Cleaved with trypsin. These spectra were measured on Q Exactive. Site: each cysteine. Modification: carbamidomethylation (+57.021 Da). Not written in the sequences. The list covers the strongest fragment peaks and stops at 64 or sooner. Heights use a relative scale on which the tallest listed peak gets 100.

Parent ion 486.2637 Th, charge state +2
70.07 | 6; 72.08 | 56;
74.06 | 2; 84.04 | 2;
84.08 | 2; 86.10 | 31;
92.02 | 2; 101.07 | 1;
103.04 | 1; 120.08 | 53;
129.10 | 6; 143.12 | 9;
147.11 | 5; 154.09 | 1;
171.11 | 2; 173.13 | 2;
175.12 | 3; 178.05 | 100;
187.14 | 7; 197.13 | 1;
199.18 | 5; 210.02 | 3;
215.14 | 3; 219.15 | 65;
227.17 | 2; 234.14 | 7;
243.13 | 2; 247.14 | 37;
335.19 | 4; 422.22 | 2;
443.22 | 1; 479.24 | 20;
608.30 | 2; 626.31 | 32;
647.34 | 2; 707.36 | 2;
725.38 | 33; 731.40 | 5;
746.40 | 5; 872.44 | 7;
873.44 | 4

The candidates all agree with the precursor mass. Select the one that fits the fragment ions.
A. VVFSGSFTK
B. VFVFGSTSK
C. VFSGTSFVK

Candidate B: VFVFGSTSK. b and y ions that find a matching peak: 3 for A, 9 for B and 4 for C.

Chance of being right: 99%
Identified fragments:
m/z 147.11: y1 +K
m/z 234.14: y2 +S
m/z 335.19: y3 +T
m/z 422.22: y4 +S
m/z 479.24: y5 +G
m/z 626.31: y6 +F
m/z 725.38: y7 +V
m/z 872.44: y8 +F
m/z 247.14: b2 +VF
m/z 129.10: y1-H2O
m/z 608.30: y6-H2O
m/z 707.36: y7-H2O
m/z 219.15: a2
m/z 72.08: immonium V
m/z 74.06: immonium T
m/z 84.08: immonium K-NH3
m/z 120.08: immonium F